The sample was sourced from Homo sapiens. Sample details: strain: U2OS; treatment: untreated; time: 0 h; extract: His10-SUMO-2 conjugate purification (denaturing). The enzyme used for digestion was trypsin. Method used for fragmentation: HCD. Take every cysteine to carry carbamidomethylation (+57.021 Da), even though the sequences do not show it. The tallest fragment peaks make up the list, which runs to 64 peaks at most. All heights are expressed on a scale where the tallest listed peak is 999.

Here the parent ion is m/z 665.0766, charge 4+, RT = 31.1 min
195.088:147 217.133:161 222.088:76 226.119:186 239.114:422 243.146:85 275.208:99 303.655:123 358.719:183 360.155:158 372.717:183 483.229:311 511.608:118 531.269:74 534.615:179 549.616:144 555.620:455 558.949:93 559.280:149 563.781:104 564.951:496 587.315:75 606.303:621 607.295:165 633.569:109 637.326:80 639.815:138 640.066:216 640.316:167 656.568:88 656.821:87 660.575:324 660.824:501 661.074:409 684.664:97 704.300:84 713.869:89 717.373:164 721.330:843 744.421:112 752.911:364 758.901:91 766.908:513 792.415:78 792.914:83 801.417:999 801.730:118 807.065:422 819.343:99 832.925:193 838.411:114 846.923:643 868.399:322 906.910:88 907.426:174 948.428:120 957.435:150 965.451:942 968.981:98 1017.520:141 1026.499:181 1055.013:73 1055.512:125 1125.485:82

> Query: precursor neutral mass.
Neutral mass = 4 × (m/z − 1.00728) = 2656.277 Da.

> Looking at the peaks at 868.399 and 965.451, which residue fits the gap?
For a gap of 97.052, the match is proline (P), with residue mass 97.053.

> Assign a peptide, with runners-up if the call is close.
THVRIHTGDRPYVCPFDGCNKK - 0.99

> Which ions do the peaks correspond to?
275.21 (y2); 606.30 (y5); 303.66 (y5(2+)); 721.33 (y6); 868.40 (y7); 965.45 (y8); 483.23 (y8(2+)); 1125.49 (y9); 906.91 (y15(2+)); 957.44 (y16(2+)); 807.07 (y20(3+)); 639.82 (y21(4+)); 239.11 (b2); 744.42 (b6); 372.72 (b6(2+)); 1017.52 (b9); 587.32 (b10(2+)); 717.37 (b12(2+)); 766.91 (b13(2+)); 511.61 (b13(3+)); 846.92 (b14(2+)); 564.95 (b14(3+)); 968.98 (b16(2+)); 1026.50 (b17(2+)); 684.66 (b17(3+)); 1055.01 (b18(2+)); 531.27 (y4-H2O); 704.30 (y6-NH3); 948.43 (y8-NH3); 838.41 (b14-NH3(2+)); 660.58 (precursor-H2O(4+)); 660.82 (precursor-NH3(4+)); 243.15 (int(NK)); 360.16 (int(PFD)); 640.07 (y21(4+) M+1); 640.32 (y21(4+) M+2); 661.07 (precursor-NH3(4+) M+1); 1055.51 (b18(2+) M+1)